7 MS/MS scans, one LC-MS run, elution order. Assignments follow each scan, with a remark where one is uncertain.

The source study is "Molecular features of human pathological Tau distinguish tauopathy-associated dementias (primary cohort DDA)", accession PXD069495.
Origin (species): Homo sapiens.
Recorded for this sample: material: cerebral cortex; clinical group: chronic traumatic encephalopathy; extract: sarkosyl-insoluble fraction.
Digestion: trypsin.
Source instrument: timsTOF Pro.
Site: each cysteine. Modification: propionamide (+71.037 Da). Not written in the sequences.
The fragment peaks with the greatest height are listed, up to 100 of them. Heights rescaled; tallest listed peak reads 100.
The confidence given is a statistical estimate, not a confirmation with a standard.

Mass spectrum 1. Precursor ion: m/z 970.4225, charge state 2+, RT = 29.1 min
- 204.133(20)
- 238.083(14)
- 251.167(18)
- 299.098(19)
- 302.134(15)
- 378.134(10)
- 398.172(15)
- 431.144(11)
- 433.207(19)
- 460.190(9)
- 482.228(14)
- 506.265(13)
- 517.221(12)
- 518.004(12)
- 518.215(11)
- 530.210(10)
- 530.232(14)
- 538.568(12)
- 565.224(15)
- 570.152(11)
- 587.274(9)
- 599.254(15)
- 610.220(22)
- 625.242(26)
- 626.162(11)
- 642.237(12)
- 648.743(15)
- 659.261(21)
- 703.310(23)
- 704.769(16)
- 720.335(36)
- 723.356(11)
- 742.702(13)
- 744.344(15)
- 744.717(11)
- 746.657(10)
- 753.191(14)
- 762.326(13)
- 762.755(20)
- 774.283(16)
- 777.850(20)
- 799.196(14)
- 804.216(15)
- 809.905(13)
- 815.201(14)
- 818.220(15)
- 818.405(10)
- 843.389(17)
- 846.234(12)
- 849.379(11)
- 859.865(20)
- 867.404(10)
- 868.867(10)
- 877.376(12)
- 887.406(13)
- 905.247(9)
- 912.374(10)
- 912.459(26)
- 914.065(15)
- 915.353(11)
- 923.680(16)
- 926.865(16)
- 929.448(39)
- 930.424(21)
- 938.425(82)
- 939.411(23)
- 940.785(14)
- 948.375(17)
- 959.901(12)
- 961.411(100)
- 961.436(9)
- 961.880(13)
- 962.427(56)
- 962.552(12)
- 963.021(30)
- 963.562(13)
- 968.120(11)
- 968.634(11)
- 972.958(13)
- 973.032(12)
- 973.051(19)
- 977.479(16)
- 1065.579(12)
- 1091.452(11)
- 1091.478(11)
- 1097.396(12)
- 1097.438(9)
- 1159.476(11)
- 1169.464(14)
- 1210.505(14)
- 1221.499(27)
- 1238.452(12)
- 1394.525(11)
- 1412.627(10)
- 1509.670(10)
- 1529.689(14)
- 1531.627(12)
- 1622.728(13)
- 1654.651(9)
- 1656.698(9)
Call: EREDEIATM[Oxidation]ECINN[Deamidated]GK (40%)
Ion assignments:
mz,ion
204.133,y2+
302.134,y3-NH3+
378.134,internal TM[Oxidation]E
398.172,b3-NH3+
433.207,y4+
530.210,b4+
642.237,b5-NH3+
659.261,b5+
703.310,y6-NH3+
720.335,y6+
843.389,b7+
849.379,y7+
859.865,b14-H2O++
868.867,b14++
938.425,precursor-CH4SO++
961.411,precursor-H2O++
1091.478,b9+

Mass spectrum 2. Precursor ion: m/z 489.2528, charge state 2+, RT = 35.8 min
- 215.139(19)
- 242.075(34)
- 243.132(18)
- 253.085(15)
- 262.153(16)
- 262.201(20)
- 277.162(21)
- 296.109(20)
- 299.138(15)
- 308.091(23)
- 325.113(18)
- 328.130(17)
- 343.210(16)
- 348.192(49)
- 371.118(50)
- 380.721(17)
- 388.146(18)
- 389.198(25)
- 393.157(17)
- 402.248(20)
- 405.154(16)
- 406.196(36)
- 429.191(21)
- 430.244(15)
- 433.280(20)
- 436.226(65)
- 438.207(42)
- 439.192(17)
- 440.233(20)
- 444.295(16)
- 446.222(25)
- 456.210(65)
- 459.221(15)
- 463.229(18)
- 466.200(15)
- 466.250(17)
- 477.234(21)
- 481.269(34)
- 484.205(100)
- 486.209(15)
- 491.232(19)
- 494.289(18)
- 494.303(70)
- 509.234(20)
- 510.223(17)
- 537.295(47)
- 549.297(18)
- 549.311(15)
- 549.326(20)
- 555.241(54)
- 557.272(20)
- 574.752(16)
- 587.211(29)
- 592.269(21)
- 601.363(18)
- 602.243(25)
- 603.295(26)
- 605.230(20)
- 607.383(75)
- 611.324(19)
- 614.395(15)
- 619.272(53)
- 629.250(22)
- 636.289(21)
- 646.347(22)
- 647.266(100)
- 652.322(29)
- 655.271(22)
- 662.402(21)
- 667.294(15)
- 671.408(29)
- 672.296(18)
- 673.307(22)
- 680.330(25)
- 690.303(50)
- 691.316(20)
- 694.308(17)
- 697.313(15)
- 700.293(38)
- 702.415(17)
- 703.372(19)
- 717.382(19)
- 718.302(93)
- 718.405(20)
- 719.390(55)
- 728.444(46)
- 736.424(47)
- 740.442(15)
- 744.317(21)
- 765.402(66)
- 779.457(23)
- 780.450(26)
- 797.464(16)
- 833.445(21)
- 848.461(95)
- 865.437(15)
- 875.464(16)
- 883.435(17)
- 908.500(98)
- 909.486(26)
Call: GSD[Dehydrated]ELYAIK (65%) or GS[Dehydrated]DELYAIK (20%)
Same sequence; the site is what is uncertain.
Ion assignments, assuming the first:
mz,ion
242.075,b3+
348.192,internal LYA
371.118,b4+
406.196,internal ELY
456.210,a5+
466.200,b5-H2O+
477.234,internal ELYA
484.205,b5+
494.303,y4+
607.383,y5+
619.272,a6+
629.250,b6-H2O+
647.266,b6+
700.293,b7-H2O+
718.302,b7+
718.405,y6-H2O+
719.390,y6-NH3+
736.424,y6+
833.445,y7+

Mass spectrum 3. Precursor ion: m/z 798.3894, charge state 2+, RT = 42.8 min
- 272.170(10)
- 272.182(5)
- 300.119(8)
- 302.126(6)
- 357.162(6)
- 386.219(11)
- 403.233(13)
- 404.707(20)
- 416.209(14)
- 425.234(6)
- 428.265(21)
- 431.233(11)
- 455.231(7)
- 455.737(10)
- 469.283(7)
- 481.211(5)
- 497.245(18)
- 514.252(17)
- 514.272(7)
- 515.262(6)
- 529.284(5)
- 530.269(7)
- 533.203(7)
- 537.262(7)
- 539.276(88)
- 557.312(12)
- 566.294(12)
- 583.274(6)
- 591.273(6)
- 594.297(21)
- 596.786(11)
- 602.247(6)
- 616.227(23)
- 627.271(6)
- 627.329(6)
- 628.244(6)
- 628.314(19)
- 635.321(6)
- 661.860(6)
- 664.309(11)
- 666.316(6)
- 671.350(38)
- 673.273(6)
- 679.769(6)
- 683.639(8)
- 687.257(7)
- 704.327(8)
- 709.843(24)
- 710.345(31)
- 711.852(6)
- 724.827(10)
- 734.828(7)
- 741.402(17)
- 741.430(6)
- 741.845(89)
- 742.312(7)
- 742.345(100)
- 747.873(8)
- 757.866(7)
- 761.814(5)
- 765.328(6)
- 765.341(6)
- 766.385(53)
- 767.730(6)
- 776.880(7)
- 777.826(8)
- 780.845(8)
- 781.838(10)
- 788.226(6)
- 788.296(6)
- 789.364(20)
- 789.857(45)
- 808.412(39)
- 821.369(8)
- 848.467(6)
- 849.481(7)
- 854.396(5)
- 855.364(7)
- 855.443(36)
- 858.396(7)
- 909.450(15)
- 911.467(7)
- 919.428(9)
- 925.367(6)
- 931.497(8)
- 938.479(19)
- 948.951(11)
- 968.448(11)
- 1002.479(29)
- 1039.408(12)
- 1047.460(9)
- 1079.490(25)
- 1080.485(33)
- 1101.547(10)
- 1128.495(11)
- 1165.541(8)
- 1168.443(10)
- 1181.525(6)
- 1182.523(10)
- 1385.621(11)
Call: LPGYYM[Oxidation]NLNQNPR (99%)
Ion assignments:
mz,ion
272.170,y2+
386.219,y3+
403.233,a4+
431.233,b4+
481.211,internal PGYY
497.245,y4-NH3+
514.272,y4+
566.294,a5+
583.274,y9++
594.297,b5+
628.244,internal PGYYM[Oxidation]
628.314,y5+
709.843,y12-CH4SO++
710.345,y12-CH4SO++ iso1
741.402,y6+
741.845,y12++
742.345,y12++ iso1
766.385,precursor-CH4SO++
855.364,b7+
855.443,y7+
938.479,y8-CH4SO+
968.448,b8+
1002.479,y8+
1101.547,y9-CH4SO+
1165.541,y9+
1385.621,y11+

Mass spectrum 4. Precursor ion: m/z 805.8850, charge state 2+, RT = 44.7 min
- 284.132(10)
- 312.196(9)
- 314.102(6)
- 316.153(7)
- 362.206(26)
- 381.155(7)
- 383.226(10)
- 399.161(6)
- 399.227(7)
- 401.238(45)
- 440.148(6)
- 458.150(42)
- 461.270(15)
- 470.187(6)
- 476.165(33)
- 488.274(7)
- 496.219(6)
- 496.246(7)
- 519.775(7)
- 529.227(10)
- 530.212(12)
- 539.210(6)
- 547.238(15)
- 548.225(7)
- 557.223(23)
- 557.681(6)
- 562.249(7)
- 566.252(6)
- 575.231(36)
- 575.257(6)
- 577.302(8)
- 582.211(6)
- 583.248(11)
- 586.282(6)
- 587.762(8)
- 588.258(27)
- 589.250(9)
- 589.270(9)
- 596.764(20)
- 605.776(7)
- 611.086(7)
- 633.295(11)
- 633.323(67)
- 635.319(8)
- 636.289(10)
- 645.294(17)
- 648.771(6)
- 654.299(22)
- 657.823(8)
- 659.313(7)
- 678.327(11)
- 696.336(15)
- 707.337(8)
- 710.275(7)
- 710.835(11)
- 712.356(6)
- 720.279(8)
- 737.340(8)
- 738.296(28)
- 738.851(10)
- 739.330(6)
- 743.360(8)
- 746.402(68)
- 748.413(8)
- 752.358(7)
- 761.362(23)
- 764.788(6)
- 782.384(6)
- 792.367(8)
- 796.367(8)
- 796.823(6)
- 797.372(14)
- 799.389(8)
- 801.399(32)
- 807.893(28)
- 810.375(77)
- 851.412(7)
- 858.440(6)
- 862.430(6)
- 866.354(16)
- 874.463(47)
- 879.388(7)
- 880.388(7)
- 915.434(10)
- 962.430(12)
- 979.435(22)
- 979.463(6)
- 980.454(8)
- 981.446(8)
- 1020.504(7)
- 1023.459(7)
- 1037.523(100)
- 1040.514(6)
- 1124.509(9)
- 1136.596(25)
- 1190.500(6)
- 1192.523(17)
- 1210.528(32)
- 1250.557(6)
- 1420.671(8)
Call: SHSSPSLNPDTSPITA (99%)
Ion assignments:
mz,ion
284.132,a3+
381.155,b4-H2O+
383.226,y4-H2O+
399.161,b4+
401.238,y4+
488.274,y5+
496.219,b5+
562.249,b11++
583.248,b6+
596.764,b12-H2O++
605.776,b12++
645.294,b13-H2O++
654.299,b13++
678.327,b7-H2O+
696.336,b7+
710.835,b14++
752.358,b15-H2O++
761.362,b15++
782.384,a8+
792.367,b8-H2O+
797.372,precursor-NH3++
801.399,y8+
810.375,b8+
915.434,y9+
1192.523,b12-H2O+
1210.528,b12+
1420.671,b14+

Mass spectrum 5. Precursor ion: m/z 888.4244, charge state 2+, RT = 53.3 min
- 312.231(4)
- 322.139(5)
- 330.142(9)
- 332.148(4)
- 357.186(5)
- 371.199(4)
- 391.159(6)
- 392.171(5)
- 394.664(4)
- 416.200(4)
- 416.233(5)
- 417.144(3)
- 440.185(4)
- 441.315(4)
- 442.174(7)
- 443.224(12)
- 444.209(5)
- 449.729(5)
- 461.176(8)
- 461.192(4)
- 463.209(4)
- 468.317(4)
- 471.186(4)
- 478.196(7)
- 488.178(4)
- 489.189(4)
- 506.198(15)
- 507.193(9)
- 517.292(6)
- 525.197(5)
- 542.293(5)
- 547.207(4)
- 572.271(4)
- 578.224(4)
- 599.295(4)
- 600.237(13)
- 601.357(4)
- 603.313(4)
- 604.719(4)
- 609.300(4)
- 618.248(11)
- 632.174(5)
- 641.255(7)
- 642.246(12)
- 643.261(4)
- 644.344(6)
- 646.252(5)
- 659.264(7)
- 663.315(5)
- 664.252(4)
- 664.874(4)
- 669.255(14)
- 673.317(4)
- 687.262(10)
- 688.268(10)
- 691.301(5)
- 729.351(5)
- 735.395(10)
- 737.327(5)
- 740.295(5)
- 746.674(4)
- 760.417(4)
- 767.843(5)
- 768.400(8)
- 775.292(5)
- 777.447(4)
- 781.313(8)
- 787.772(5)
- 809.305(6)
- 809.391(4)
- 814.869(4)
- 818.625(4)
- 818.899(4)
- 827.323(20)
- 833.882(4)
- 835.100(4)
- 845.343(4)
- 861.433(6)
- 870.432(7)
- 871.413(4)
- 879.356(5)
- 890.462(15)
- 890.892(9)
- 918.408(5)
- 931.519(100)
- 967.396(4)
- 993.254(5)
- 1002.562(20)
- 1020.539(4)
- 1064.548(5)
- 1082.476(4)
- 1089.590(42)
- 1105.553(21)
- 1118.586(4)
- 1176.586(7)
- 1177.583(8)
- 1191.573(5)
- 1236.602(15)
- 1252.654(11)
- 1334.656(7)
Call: SAYSS[Formyl]YSAPVSSSLSVR (35%) or SAYS[Formyl]SYSAPVSSSLSVR (5%)
Same sequence; the site is what is uncertain.
Ion assignments, assuming the first:
mz,ion
322.139,b3+
391.159,b4-H2O+
659.264,a6+
669.255,b6-H2O+
687.262,b6+
735.395,y7+
809.391,y15++
827.323,b8-H2O+
931.519,y9+
1002.562,y10+
1089.590,y11+
1252.654,y12+

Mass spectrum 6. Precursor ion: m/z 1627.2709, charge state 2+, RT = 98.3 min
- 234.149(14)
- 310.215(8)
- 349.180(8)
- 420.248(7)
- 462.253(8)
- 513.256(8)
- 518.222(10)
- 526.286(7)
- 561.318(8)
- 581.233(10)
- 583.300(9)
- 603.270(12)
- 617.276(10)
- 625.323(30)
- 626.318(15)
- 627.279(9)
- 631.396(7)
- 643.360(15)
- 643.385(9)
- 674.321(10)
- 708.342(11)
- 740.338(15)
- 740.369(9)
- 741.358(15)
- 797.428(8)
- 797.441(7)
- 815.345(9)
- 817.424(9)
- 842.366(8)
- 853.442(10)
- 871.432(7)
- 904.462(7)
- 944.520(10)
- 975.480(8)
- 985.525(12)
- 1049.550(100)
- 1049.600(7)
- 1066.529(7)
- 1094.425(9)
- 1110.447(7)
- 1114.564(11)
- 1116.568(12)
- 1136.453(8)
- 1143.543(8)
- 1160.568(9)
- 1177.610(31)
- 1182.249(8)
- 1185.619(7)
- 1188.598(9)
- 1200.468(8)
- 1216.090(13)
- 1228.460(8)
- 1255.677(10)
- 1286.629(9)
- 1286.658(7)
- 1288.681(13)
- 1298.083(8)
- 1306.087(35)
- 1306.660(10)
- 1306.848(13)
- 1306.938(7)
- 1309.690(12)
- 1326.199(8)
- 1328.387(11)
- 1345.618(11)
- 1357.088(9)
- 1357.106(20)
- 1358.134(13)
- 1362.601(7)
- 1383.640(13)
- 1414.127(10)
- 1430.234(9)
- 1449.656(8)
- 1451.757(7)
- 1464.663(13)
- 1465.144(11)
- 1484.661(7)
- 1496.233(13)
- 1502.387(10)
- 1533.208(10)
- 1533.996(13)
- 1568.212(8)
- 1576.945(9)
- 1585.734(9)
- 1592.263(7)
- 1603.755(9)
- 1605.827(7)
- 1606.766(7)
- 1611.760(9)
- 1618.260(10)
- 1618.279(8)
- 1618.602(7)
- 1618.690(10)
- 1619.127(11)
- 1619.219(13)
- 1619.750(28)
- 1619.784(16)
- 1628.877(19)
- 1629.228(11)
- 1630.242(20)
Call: LTIVDTPGFGDAVDNSNCWQPVIDYIDSK (90%)
Ion assignments:
mz,ion
234.149,y2+
310.215,b3-H2O+
462.253,y4+
625.323,y5+
643.360,b6+
740.338,y6+
797.441,b8+
853.442,y7+
944.520,b9+
1049.550,y9+
1116.568,b11+
1160.568,y10-NH3+
1177.610,y10+
1286.658,b13+
1306.087,y23++
1414.127,y25++
1585.734,b16-NH3+
1618.260,precursor-H2O++

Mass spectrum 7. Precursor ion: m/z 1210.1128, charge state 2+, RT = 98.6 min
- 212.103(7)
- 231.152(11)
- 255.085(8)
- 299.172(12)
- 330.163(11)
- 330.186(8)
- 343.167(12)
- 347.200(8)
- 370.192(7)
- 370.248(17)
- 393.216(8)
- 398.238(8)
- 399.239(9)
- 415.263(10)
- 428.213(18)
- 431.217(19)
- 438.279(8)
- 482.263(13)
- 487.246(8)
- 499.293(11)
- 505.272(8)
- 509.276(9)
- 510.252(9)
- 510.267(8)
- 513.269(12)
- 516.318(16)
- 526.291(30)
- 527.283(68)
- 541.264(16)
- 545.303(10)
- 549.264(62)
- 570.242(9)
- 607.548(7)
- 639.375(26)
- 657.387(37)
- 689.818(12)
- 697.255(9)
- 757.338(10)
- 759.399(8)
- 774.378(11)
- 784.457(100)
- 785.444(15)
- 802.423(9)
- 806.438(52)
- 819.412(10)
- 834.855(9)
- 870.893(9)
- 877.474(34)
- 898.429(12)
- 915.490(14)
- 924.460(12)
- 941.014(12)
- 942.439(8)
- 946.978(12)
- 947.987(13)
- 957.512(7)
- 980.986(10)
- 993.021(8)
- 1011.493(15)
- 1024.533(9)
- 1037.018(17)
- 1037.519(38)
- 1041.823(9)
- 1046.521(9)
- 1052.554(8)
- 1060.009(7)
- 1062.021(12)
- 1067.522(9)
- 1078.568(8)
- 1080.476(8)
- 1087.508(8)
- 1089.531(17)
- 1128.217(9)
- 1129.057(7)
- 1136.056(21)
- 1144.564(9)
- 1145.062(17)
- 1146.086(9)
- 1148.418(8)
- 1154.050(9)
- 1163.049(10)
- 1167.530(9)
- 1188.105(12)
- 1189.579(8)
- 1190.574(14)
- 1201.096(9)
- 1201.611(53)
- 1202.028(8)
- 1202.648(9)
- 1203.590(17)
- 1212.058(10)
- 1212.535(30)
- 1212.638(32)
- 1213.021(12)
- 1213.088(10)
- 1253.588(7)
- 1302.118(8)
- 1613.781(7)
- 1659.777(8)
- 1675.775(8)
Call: not identified